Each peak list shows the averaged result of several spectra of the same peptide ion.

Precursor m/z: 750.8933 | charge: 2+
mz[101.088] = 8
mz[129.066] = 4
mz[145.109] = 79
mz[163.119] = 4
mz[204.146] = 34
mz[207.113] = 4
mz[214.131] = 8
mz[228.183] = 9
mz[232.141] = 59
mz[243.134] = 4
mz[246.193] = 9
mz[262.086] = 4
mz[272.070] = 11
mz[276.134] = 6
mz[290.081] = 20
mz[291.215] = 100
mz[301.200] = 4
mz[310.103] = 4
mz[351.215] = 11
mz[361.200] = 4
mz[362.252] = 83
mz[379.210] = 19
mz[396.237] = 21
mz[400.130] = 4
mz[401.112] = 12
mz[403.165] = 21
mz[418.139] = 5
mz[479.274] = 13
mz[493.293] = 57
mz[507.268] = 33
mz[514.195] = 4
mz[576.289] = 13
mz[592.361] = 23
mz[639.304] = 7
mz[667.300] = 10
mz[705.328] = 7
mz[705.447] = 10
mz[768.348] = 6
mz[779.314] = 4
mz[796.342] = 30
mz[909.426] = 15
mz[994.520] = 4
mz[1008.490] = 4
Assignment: (itraq4)-SFQC(cam)ELVMAK(itraq4)
Assignment confidence: 99%
PTMs: an iTRAQ 4-plex tag on the N-terminus, carbamidomethylation on C4 and an iTRAQ 4-plex tag on K10 | Calculated monoisotopic mass: 1499.7720 Da | Protein: Ribulose bisphosphate carboxylase/oxygenase activase, chloroplastic (RCA, P10896) | Protein positions: 172-181 | Organism: Arabidopsis thaliana | Residues whose order the peaks leave open: none
Fragment ions:
y1: 291.215
y2: 362.252
whole tag: 145.109
b1: 232.141
y3: 493.293
a1: 204.146
b3: 507.268
b5: 796.342
y4: 592.361
internal C(cam)EL: 403.165
internal C(cam)E: 290.081
b2: 379.210
b6: 909.426
a3: 479.274
internal C(cam)E-H2O: 272.070
a2: 351.215
y5: 705.447
b4: 667.300
a4: 639.304
internal FQ: 276.134
a5: 768.348
internal QC(cam)E: 418.139
y7: 994.520
internal EL: 243.134
internal C(cam)E-CO: 262.086
b2-H2O: 361.200
b5-NH3: 779.314
b7: 1008.490
internal QC(cam)E-H2O: 400.130

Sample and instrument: Sample from Arabidopsis thaliana. Fragmented using HCD.